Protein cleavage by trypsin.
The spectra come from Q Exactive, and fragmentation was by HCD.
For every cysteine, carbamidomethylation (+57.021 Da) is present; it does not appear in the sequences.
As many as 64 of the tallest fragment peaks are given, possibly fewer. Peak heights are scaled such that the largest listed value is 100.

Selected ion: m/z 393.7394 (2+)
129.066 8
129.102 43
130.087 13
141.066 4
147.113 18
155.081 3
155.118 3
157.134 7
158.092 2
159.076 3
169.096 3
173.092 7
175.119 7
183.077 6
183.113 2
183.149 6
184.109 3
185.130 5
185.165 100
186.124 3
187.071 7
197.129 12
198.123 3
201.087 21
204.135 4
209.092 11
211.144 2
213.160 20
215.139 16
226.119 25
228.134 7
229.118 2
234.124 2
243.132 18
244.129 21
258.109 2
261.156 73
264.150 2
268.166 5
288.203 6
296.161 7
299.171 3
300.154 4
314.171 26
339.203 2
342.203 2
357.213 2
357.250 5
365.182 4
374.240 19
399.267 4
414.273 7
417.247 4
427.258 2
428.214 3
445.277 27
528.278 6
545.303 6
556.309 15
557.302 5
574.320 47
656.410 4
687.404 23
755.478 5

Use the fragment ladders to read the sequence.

Precursor: m/z 393.7394; charge: 2+; neutral mass: 785.464 Da.

y series read C-terminus first; origin at water plus a proton (19.018):
y1 147.113: +128.095 = K
y2 261.156: +114.043 = N
y3 374.240: +113.084 = L/I
y4 445.277: +71.037 = A
y5 574.320: +129.043 = E
y6 687.404: +113.084 = L/I
From the final y ion to the whole peptide (MH+): 99.07 = V

Take a proton (1.007) as the start and read the b series from the N-terminus:
b2 213.160: +212.153 = possibly L/I + V
b3 342.203: +129.043 = E

The matched sequence, VLEAINK, has a theoretical mass of 785.465 Da. These steps cannot tell L from I.

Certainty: 99%
Labelled peaks: 147.11 y1 +K, 261.16 y2 +N, 374.24 y3 +I, 445.28 y4 +A, 574.32 y5 +E, 687.40 y6 +L, 213.16 b2 +VL, 342.20 b3 +E, 129.10 y1-H2O, 130.09 y1-NH3, 244.13 y2-NH3, 357.21 y3-NH3, 556.31 y5-H2O, 185.17 a2, 157.13 int AI-CO, 173.09 int EA-CO, 183.08 int EA-H2O, 185.13 int AI, 201.09 int EA, 215.14 int LE-CO, 228.13 int IN, 243.13 int LE, 296.16 int LEA-H2O, 299.17 int AIN, 314.17 int LEA, 427.26 int LEAI, 428.21 int EAIN